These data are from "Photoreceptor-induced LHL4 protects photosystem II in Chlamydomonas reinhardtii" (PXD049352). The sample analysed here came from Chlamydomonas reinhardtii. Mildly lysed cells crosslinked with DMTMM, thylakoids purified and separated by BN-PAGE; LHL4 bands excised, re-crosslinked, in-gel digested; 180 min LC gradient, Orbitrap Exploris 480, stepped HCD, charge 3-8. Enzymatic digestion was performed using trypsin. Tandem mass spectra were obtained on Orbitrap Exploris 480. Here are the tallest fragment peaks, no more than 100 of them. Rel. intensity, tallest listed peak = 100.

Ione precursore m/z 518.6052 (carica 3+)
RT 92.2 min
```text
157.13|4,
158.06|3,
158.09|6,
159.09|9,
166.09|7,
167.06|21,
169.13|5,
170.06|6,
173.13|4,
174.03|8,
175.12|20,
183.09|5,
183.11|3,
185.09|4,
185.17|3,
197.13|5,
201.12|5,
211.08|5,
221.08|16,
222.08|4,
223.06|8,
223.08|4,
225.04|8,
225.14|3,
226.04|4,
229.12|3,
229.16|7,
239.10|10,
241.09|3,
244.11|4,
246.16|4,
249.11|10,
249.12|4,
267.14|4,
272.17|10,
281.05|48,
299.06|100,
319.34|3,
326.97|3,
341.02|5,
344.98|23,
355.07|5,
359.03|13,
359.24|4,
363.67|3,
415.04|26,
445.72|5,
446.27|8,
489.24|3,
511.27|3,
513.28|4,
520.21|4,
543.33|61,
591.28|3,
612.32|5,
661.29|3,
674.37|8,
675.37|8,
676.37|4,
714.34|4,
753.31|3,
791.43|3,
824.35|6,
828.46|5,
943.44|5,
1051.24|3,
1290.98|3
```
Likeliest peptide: SGYSTLASLMPSIAR
Assignment confidence: 90%
Lower-ranked matches: -
Mods: none
Theoretical neutral mass: 1552.7919 Da
Error: +1.2 ppm
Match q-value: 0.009
Protein: Ferroxidase-like protein (FOX1, Q8LL91)
Protein's organism: Chlamydomonas reinhardtii
Measured neutral mass: 1552.794 Da
Stretches of unproven order: S1-L9
Interpreted peaks:
| m/z | ion |
|---|---|
| 175.12 | y1 |
| 246.16 | y2 |
| 359.24 | y3 |
| 446.27 | y4 |
| 543.33 | y5 |
| 272.17 | y5^2 |
| 674.37 | y6 |
| 158.09 | y1-NH3 |
| 591.28 | b6-H2O |